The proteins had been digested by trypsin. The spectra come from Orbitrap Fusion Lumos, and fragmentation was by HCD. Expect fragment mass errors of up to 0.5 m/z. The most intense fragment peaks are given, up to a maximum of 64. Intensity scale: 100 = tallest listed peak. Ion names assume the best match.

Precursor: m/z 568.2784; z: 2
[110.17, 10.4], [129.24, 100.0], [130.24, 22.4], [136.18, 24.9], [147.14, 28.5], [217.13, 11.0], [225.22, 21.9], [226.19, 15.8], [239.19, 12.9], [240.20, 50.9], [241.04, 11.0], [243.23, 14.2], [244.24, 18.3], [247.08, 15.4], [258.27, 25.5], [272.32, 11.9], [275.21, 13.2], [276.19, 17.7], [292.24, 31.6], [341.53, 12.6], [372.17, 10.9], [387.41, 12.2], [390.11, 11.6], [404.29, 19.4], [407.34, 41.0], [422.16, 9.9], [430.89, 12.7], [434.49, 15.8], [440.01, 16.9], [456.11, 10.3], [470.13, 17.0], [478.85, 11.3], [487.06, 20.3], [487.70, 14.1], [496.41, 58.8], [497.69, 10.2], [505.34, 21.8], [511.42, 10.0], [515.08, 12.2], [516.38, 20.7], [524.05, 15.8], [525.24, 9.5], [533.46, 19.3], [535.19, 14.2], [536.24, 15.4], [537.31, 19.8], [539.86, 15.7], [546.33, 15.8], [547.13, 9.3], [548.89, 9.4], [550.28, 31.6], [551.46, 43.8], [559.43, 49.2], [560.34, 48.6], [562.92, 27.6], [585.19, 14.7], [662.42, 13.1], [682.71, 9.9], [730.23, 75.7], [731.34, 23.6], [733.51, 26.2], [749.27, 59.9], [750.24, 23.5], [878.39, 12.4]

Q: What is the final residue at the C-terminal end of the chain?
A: Residue: lysine (K).

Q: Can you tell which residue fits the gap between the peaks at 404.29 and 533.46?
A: The residue matching the gap of 129.17 is glutamate (E), residue mass 129.04.

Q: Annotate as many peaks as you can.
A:
y1 147.14
y2 276.19
y3 404.29
y4 533.46
y5 662.42
y6 749.27
y7 878.39
y7 2+ 440.01
y8 2+ 496.41
y9 2+ 539.86
b3 258.27
y1-H2O 129.24
b3-H2O 240.20
b6-H2O 585.19
parent-H2O 2+ 559.43
y6 iso1 750.24

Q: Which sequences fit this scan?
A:
#1 GSIESEEKEK (confident)